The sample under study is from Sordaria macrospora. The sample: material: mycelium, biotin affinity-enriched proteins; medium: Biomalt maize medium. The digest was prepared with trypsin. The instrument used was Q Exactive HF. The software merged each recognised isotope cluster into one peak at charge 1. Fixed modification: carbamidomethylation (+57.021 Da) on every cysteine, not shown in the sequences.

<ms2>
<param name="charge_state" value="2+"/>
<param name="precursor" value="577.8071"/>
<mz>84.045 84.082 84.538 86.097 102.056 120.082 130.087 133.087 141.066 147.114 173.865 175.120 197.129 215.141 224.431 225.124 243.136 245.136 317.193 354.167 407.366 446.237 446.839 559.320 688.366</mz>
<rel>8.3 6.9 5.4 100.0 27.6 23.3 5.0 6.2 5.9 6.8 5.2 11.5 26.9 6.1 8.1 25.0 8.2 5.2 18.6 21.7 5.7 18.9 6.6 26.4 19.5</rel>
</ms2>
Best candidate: [-17.0265]-QLELELEAAR
Probability: 0.99
PTMs: cyclisation to pyroglutamate on the N-terminus | Molecular formula: C50H83N13O18 | Calculated mass: 1153.5979 Da | Matched intensity: 78% | Bonds covered: 7 of 9 | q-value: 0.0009 | Protein: Coronin (SMACR_02227, A0A8S8ZN49) | Residues: 604-613 | Taxon: Sordaria macrospora | Residues the ladder does not order: Q1-L2
Peak assignments: 84.045 a1, 86.097 imm(L/I), 102.056 imm(E), 175.120 y1, 197.129 a2, 215.141 internal LE-CO, 225.124 b2, 243.136 internal LE, 317.193 y3, 354.167 b3, 446.237 y4, 559.320 y5, 688.366 y6